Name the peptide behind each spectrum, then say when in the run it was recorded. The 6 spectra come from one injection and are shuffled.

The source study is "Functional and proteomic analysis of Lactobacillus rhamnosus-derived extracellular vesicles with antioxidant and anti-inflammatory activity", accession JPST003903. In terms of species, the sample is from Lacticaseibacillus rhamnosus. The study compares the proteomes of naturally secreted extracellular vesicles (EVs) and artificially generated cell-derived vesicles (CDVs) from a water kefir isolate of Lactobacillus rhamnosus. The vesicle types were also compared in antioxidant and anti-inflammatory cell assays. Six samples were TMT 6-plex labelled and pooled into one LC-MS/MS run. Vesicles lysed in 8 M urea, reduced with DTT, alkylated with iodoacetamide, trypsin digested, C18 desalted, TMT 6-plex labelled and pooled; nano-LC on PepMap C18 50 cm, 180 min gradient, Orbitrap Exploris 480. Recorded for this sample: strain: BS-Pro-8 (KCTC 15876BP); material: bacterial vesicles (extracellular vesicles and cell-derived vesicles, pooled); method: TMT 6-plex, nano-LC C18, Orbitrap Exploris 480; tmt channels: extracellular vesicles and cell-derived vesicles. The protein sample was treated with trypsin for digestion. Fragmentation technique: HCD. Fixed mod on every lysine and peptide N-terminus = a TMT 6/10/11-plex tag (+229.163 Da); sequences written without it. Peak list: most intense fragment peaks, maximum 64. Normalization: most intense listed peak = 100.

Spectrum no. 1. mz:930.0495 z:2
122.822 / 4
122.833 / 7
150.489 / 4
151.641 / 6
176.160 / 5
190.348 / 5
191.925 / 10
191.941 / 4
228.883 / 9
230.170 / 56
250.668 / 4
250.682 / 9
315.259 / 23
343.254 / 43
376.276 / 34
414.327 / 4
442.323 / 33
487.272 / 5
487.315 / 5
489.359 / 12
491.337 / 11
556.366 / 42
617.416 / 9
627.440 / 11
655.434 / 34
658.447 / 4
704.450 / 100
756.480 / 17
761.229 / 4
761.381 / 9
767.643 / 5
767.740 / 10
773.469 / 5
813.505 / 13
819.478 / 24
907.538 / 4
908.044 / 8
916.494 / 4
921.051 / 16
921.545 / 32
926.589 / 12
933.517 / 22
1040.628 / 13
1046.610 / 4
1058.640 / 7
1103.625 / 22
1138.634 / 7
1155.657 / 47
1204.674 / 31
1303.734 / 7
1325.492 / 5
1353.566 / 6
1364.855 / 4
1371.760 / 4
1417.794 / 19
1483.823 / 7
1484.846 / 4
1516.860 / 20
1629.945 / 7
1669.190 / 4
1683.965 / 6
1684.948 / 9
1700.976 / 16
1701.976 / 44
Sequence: IVNVTGLNN[+0.9840]SQLK - high
Annotated peaks:
122.822 / 4 none
122.833 / 7 none
150.489 / 4 none
151.641 / 6 none
176.160 / 5 none
190.348 / 5 none
191.925 / 10 none
191.941 / 4 none
228.883 / 9 none
230.170 / 56 cleaved tag
250.668 / 4 none
250.682 / 9 none
315.259 / 23 a1
343.254 / 43 b1
376.276 / 34 y1
414.327 / 4 a2
442.323 / 33 b2
487.272 / 5 none
487.315 / 5 none
489.359 / 12 y2
491.337 / 11 none
556.366 / 42 b3
617.416 / 9 y3
627.440 / 11 a4
655.434 / 34 b4
658.447 / 4 none
704.450 / 100 y4
756.480 / 17 b5
761.229 / 4 none
761.381 / 9 none
767.643 / 5 none
767.740 / 10 none
773.469 / 5 none
813.505 / 13 b6
819.478 / 24 y5
907.538 / 4 none
908.044 / 8 none
916.494 / 4 y6-17
921.051 / 16 prec-18(2+)
921.545 / 32 prec-17(2+)
926.589 / 12 b7
933.517 / 22 y6
1040.628 / 13 b8
1046.610 / 4 y7
1058.640 / 7 none
1103.625 / 22 y8
1138.634 / 7 b9-17
1155.657 / 47 b9
1204.674 / 31 y9
1303.734 / 7 y10
1325.492 / 5 none
1353.566 / 6 none
1364.855 / 4 none
1371.760 / 4 none
1417.794 / 19 y11
1483.823 / 7 b12
1484.846 / 4 none
1516.860 / 20 y12
1629.945 / 7 none
1669.190 / 4 none
1683.965 / 6 none
1684.948 / 9 none
1700.976 / 16 none
1701.976 / 44 none
Eluted at 115.4 min

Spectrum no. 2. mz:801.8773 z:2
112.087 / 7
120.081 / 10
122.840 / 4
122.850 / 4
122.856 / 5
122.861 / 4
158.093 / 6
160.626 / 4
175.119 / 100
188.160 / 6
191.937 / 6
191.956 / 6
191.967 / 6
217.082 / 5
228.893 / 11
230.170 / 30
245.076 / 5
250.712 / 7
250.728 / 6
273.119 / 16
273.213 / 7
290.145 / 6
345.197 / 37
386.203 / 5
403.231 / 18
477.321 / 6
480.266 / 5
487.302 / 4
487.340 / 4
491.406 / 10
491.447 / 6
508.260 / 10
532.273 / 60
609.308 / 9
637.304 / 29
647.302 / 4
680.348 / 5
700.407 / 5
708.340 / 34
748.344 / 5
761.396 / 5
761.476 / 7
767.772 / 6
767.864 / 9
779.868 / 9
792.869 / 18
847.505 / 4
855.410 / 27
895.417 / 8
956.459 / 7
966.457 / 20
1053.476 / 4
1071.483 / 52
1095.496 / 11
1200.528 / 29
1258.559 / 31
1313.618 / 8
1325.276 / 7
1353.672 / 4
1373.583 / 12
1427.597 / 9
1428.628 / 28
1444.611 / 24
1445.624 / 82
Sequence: DYEAFTN[+0.9840]EIDR - high
Annotated peaks:
112.087 / 7 Imm-R-17
120.081 / 10 Imm-F
122.840 / 4 none
122.850 / 4 none
122.856 / 5 none
122.861 / 4 none
158.093 / 6 y1-17
160.626 / 4 none
175.119 / 100 y1
188.160 / 6 none
191.937 / 6 none
191.956 / 6 none
191.967 / 6 none
217.082 / 5 int. TN[+0.9840]
228.893 / 11 none
230.170 / 30 cleaved tag
245.076 / 5 int. N[+0.9840]E
250.712 / 7 none
250.728 / 6 none
273.119 / 16 y2-17
273.213 / 7 none
290.145 / 6 y2
345.197 / 37 b1
386.203 / 5 y3-17
403.231 / 18 y3
477.321 / 6 none
480.266 / 5 a2
487.302 / 4 none
487.340 / 4 none
491.406 / 10 none
491.447 / 6 none
508.260 / 10 b2
532.273 / 60 y4
609.308 / 9 a3
637.304 / 29 b3
647.302 / 4 y5
680.348 / 5 a4
700.407 / 5 none
708.340 / 34 b4
748.344 / 5 y6
761.396 / 5 none
761.476 / 7 none
767.772 / 6 none
767.864 / 9 none
779.868 / 9 none
792.869 / 18 prec-18(2+)
847.505 / 4 none
855.410 / 27 b5
895.417 / 8 y7
956.459 / 7 b6
966.457 / 20 y8
1053.476 / 4 b7-18
1071.483 / 52 b7
1095.496 / 11 y9
1200.528 / 29 b8
1258.559 / 31 y10
1313.618 / 8 b9
1325.276 / 7 none
1353.672 / 4 none
1373.583 / 12 none
1427.597 / 9 none
1428.628 / 28 b10
1444.611 / 24 none
1445.624 / 82 none
Eluted at 103.9 min

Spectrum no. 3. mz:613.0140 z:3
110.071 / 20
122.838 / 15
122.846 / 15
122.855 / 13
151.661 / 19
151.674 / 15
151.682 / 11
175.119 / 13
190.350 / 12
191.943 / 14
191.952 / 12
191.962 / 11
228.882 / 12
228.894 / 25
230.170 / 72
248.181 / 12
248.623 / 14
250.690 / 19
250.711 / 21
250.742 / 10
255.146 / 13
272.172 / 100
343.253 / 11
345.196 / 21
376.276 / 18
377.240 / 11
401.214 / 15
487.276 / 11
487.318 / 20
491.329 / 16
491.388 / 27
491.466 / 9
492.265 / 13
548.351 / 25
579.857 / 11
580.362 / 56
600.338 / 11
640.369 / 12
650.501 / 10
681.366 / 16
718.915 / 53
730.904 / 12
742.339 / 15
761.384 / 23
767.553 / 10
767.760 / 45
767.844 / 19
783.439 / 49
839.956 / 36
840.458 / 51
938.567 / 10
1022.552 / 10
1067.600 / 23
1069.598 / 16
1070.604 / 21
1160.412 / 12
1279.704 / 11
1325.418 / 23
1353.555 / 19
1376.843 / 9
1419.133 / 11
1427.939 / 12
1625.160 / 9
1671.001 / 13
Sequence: FVYVKPEDQ[+0.9840]PR - high
Annotated peaks:
110.071 / 20 none
122.838 / 15 none
122.846 / 15 none
122.855 / 13 none
151.661 / 19 none
151.674 / 15 none
151.682 / 11 none
175.119 / 13 y1
190.350 / 12 none
191.943 / 14 none
191.952 / 12 none
191.962 / 11 none
228.882 / 12 none
228.894 / 25 none
230.170 / 72 cleaved tag
248.181 / 12 none
248.623 / 14 none
250.690 / 19 none
250.711 / 21 none
250.742 / 10 none
255.146 / 13 y2-17
272.172 / 100 y2
343.253 / 11 none
345.196 / 21 none
376.276 / 18 none
377.240 / 11 b1
401.214 / 15 y3
487.276 / 11 none
487.318 / 20 none
491.329 / 16 none
491.388 / 27 none
491.466 / 9 none
492.265 / 13 none
548.351 / 25 b5(2+)
579.857 / 11 none
580.362 / 56 none
600.338 / 11 none
640.369 / 12 none
650.501 / 10 none
681.366 / 16 y9(2+)
718.915 / 53 b8(2+)
730.904 / 12 y10(2+)
742.339 / 15 y6
761.384 / 23 none
767.553 / 10 none
767.760 / 45 none
767.844 / 19 none
783.439 / 49 b9(2+)
839.956 / 36 none
840.458 / 51 none
938.567 / 10 none
1022.552 / 10 none
1067.600 / 23 none
1069.598 / 16 none
1070.604 / 21 none
1160.412 / 12 none
1279.704 / 11 none
1325.418 / 23 none
1353.555 / 19 none
1376.843 / 9 none
1419.133 / 11 none
1427.939 / 12 none
1625.160 / 9 none
1671.001 / 13 none
Eluted at 83.0 min

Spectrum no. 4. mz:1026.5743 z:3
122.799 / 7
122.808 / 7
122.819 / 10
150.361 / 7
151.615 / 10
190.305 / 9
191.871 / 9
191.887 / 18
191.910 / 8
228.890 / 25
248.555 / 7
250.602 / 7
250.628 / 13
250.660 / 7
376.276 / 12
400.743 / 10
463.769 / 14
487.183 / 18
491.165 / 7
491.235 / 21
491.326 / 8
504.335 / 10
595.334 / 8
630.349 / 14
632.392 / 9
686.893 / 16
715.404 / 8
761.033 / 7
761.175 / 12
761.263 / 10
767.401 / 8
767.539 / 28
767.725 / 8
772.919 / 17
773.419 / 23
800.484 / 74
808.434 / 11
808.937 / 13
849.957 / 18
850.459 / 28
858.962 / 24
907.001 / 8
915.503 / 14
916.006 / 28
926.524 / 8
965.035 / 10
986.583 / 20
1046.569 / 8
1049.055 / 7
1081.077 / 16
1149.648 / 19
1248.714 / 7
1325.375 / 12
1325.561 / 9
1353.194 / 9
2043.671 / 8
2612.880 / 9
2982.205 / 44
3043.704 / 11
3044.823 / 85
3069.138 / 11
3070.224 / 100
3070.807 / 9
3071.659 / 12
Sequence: RTNLPDVYAIGDATLVYSVPAQQK - high
Annotated peaks:
122.799 / 7 none
122.808 / 7 none
122.819 / 10 none
150.361 / 7 none
151.615 / 10 none
190.305 / 9 none
191.871 / 9 none
191.887 / 18 none
191.910 / 8 none
228.890 / 25 none
248.555 / 7 none
250.602 / 7 none
250.628 / 13 none
250.660 / 7 none
376.276 / 12 y1
400.743 / 10 y5(2+)
463.769 / 14 b6(2+)
487.183 / 18 none
491.165 / 7 none
491.235 / 21 none
491.326 / 8 none
504.335 / 10 y2
595.334 / 8 none
630.349 / 14 b9(2+)
632.392 / 9 y3
686.893 / 16 b10(2+)
715.404 / 8 b11(2+)
761.033 / 7 none
761.175 / 12 none
761.263 / 10 none
767.401 / 8 none
767.539 / 28 none
767.725 / 8 none
772.919 / 17 b12(2+)
773.419 / 23 b12(2+)+i
800.484 / 74 y5
808.434 / 11 b13(2+)
808.937 / 13 b13(2+)+i
849.957 / 18 b14-18(2+)
850.459 / 28 b14-18(2+)+i
858.962 / 24 b14(2+)
907.001 / 8 none
915.503 / 14 b15(2+)
916.006 / 28 b15(2+)+i
926.524 / 8 b6
965.035 / 10 b16(2+)
986.583 / 20 y7
1046.569 / 8 b17(2+)
1049.055 / 7 none
1081.077 / 16 b18-18(2+)
1149.648 / 19 y8
1248.714 / 7 y9
1325.375 / 12 none
1325.561 / 9 none
1353.194 / 9 none
2043.671 / 8 none
2612.880 / 9 none
2982.205 / 44 none
3043.704 / 11 none
3044.823 / 85 none
3069.138 / 11 none
3070.224 / 100 none
3070.807 / 9 none
3071.659 / 12 none
Eluted at 132.6 min

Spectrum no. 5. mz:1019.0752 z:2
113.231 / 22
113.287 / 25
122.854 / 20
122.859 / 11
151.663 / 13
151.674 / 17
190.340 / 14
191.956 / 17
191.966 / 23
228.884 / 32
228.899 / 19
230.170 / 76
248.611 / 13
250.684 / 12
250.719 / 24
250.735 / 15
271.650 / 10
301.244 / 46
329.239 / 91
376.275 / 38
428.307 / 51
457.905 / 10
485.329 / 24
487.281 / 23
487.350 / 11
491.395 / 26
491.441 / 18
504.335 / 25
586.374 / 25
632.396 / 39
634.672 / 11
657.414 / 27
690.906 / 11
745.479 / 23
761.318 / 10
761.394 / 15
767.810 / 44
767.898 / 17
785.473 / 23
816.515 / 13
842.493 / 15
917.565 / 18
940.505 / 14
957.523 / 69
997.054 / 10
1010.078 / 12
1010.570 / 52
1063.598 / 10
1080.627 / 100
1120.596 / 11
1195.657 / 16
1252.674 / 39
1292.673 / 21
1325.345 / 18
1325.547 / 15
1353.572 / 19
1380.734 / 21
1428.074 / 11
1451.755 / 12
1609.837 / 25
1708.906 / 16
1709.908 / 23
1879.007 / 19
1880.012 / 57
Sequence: VVGTAQGN[+0.9840]YTALQQK - high
Annotated peaks:
113.231 / 22 none
113.287 / 25 none
122.854 / 20 none
122.859 / 11 none
151.663 / 13 none
151.674 / 17 none
190.340 / 14 none
191.956 / 17 none
191.966 / 23 none
228.884 / 32 none
228.899 / 19 none
230.170 / 76 cleaved tag
248.611 / 13 none
250.684 / 12 none
250.719 / 24 none
250.735 / 15 none
271.650 / 10 none
301.244 / 46 a1
329.239 / 91 b1
376.275 / 38 y1
428.307 / 51 b2
457.905 / 10 none
485.329 / 24 b3
487.281 / 23 none
487.350 / 11 none
491.395 / 26 none
491.441 / 18 none
504.335 / 25 y2
586.374 / 25 b4
632.396 / 39 y3
634.672 / 11 none
657.414 / 27 b5
690.906 / 11 none
745.479 / 23 y4
761.318 / 10 none
761.394 / 15 none
767.810 / 44 none
767.898 / 17 none
785.473 / 23 b6
816.515 / 13 y5
842.493 / 15 b7
917.565 / 18 y6
940.505 / 14 none
957.523 / 69 b8
997.054 / 10 none
1010.078 / 12 prec-18(2+)
1010.570 / 52 prec-17(2+)
1063.598 / 10 y7-17
1080.627 / 100 y7
1120.596 / 11 none
1195.657 / 16 y8
1252.674 / 39 y9
1292.673 / 21 b11
1325.345 / 18 none
1325.547 / 15 none
1353.572 / 19 none
1380.734 / 21 y10
1428.074 / 11 none
1451.755 / 12 none
1609.837 / 25 y13
1708.906 / 16 y14
1709.908 / 23 y14+i
1879.007 / 19 none
1880.012 / 57 none
Eluted at 95.6 min

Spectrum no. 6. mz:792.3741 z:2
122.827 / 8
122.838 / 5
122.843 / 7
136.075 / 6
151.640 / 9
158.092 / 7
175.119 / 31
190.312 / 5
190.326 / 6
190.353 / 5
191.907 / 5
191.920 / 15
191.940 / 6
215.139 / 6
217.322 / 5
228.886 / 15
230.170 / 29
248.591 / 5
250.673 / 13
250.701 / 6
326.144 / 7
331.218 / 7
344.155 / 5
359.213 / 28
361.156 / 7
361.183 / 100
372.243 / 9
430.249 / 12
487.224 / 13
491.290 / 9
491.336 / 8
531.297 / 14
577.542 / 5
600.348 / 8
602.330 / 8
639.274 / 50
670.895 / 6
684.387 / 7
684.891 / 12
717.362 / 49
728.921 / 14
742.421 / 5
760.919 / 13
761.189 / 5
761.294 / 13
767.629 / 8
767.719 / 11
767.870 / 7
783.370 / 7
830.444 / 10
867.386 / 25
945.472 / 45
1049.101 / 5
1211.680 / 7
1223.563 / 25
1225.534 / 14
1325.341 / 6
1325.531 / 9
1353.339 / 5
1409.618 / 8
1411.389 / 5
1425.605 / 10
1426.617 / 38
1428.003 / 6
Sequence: EATADIDYN[+0.9840]GER - high
Annotated peaks:
122.827 / 8 none
122.838 / 5 none
122.843 / 7 none
136.075 / 6 Imm-Y
151.640 / 9 none
158.092 / 7 y1-17
175.119 / 31 y1
190.312 / 5 none
190.326 / 6 none
190.353 / 5 none
191.907 / 5 none
191.920 / 15 none
191.940 / 6 none
215.139 / 6 none
217.322 / 5 none
228.886 / 15 none
230.170 / 29 cleaved tag
248.591 / 5 none
250.673 / 13 none
250.701 / 6 none
326.144 / 7 none
331.218 / 7 a1
344.155 / 5 y3-17
359.213 / 28 b1
361.156 / 7 none
361.183 / 100 y3
372.243 / 9 none
430.249 / 12 b2
487.224 / 13 none
491.290 / 9 none
491.336 / 8 none
531.297 / 14 b3
577.542 / 5 none
600.348 / 8 none
602.330 / 8 b4
639.274 / 50 y5
670.895 / 6 none
684.387 / 7 none
684.891 / 12 none
717.362 / 49 b5
728.921 / 14 none
742.421 / 5 none
760.919 / 13 none
761.189 / 5 none
761.294 / 13 none
767.629 / 8 none
767.719 / 11 none
767.870 / 7 none
783.370 / 7 prec-18(2+)
830.444 / 10 b6
867.386 / 25 y7
945.472 / 45 b7
1049.101 / 5 none
1211.680 / 7 none
1223.563 / 25 b9
1225.534 / 14 y11
1325.341 / 6 none
1325.531 / 9 none
1353.339 / 5 none
1409.618 / 8 b11
1411.389 / 5 none
1425.605 / 10 none
1426.617 / 38 none
1428.003 / 6 none
Eluted at 60.4 min